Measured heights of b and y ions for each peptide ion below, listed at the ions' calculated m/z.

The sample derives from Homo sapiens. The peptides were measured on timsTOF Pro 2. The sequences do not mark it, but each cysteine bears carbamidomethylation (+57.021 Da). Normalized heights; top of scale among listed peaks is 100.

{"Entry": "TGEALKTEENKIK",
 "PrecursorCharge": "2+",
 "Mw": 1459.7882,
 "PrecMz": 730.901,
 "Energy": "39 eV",
 "mz": [260.20, 288.12, 359.16, 472.24, 600.34, 631.38, 701.38, 830.43, 861.47, 989.56, 1073.51, 1102.65, 1201.61],
 "int": [15, 46, 38, 100, 37, 18, 32, 37, 69, 32, 71, 15, 42],
 "assignment": ["y2", "b3", "b4", "b5", "b6", "y5", "b7", "b8", "y7", "y8", "b10", "y9", "b11"]}

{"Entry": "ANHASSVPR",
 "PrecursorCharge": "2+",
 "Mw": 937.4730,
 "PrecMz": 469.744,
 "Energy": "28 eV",
 "mz": [272.17, 323.15, 371.24, 394.18, 458.27, 481.22, 545.30, 616.34, 753.40],
 "int": [22, 58, 11, 19, 25, 3, 100, 94, 23],
 "assignment": ["y2", "b3", "y3", "b4", "y4", "b5", "y5", "y6", "y7"]}

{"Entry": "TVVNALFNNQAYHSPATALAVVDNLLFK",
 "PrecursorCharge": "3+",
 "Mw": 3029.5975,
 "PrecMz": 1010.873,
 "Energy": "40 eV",
 "mz": [201.12, 294.18, 300.19, 485.27, 598.36, 634.39, 745.42, 749.42, 848.48, 848.49, 864.43, 914.95, 947.56, 950.47, 1007.01, 1018.59, 1042.53, 1092.07, 1101.57, 1131.68, 1141.60, 1143.60, 1202.71, 1217.13, 1273.67, 1309.19, 1366.21, 1369.22, 1415.75],
 "int": [37, 33, 100, 9, 28, 10, 47, 29, 16, 16, 26, 21, 37, 49, 61, 45, 23, 8, 8, 26, 40, 39, 21, 35, 9, 16, 18, 34, 9],
 "assignment": ["b2", "y2", "b3", "b5", "b6", "y5", "b7", "y6", "y16(2+)", "y7", "b16(2+)", "b17(2+)", "y8", "b18(2+)", "b19(2+)", "y9", "b20(2+)", "b21(2+)", "b10", "y10", "b22(2+)", "y21(2+)", "y11", "y22(2+)", "y23(2+)", "y24(2+)", "y25(2+)", "b26(2+)", "y26(2+)"]}